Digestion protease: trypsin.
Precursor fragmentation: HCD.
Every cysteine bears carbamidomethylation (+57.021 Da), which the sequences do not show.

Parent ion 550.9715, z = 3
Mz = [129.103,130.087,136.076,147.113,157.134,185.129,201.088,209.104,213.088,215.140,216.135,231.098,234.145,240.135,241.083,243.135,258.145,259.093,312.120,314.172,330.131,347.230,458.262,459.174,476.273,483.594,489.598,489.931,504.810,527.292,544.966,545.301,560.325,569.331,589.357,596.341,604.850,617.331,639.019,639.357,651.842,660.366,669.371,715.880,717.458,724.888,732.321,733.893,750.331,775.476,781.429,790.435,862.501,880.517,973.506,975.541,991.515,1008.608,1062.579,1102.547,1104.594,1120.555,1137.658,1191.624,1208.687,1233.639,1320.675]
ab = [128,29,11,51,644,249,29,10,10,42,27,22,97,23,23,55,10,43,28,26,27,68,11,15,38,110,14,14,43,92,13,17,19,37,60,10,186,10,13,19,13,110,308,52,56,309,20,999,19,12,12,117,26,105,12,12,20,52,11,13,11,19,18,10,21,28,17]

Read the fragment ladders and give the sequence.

The precursor is at m/z 550.9715, its charge is 3+, and its neutral mass is 1649.893 Da.

y series | from C-terminus | start H2O + H+ (19.018):
y1 147.113: +128.095 = K
y2 234.145: +87.032 = S
y3 347.230: +113.085 = L/I
y4 476.273: +129.043 = E
y5 589.357: +113.084 = L/I
y6 717.458: +128.101 = K
y7 880.517: +163.059 = Y
y8 1008.608: +128.091 = K
y9 1137.658: +129.050 = E
y10 1208.687: +71.029 = A
Interval from the last y ion to the full peptide (MH+): 442.21 = a gap (residues unknown)

Here is the b series, read from the N-terminus and starting from a proton (1.007):
b2 185.129: +184.122 = a mass that would fit A + L/I
b3 314.172: +129.043 = E

The complement of y 1208.687 lies 129.05 from b 314.172: E

Together the steps give [gap 184.122]EEAEKYKLELSK, with each open stretch written as its mass. L = Leu or Ile.

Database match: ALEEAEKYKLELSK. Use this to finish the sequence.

The gap of 184.122 is AL, calculated 184.121.
Total: 1649.888 Da calculated, 1649.893 Da from the precursor.

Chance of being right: 0.99
Assignments:
mz,ion
147.113,y1
234.145,y2
347.230,y3
476.273,y4
589.357,y5
717.458,y6
880.517,y7
1008.608,y8
504.810,y8 2+
1137.658,y9
569.331,y9 2+
1208.687,y10
604.850,y10 2+
669.371,y11 2+
733.893,y12 2+
489.598,y12 3+
790.435,y13 2+
527.292,y13 3+
185.129,b2
314.172,b3
129.103,y1-H2O
130.087,y1-NH3
216.135,y2-H2O
458.262,y4-H2O
862.501,y7-H2O
560.325,y9-H2O 2+
596.341,y10-NH3 2+
660.366,y11-H2O 2+
724.888,y12-H2O 2+
781.429,y13-H2O 2+
157.134,a2
544.966,precursor-H2O 3+
545.301,precursor-NH3 3+
201.088,EA internal
215.140,LE-CO internal
231.098,EE-CO internal
240.135,EK-H2O internal
241.083,EE-H2O internal
243.135,LE internal
258.145,EK internal
259.093,EE internal
312.120,EEA-H2O internal
330.131,EEA internal
459.174,EEAE internal
136.076,imm(Y)
489.931,y12 3+ isotope